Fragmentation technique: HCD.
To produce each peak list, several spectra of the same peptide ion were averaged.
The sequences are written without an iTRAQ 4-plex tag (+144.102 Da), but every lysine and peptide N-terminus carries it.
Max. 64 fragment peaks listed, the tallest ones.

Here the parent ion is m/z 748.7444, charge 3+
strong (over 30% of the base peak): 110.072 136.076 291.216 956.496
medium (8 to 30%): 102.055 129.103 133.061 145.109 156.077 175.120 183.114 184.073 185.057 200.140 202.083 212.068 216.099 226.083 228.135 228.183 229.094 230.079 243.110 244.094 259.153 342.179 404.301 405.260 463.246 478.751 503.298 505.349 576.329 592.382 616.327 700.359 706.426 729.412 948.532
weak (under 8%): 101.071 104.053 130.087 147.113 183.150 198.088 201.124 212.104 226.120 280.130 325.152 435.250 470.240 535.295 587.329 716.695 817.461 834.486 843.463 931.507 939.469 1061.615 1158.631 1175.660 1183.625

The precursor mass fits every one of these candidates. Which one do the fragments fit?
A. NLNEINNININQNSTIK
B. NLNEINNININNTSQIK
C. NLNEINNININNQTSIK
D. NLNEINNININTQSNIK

A - NLNEINNININQNSTIK. Looking at matched b and y ions, we get 12 for A, 9 for B, 10 for C and 9 for D.

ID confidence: 99%
Annotated peaks:
mz,ion
291.22,y1
404.30,y2
505.35,y3
592.38,y4
706.43,y5
834.49,y6
948.53,y7
1061.62,y8
1175.66,y9
259.15,b1
956.50,b7
1183.63,b9
817.46,y6-NH3
931.51,y7-NH3
1158.63,y9-NH3
939.47,b7-NH3
342.18,int INN
470.24,int NINQ
101.07,imm(Q)
102.06,imm(E)
145.11,intact tag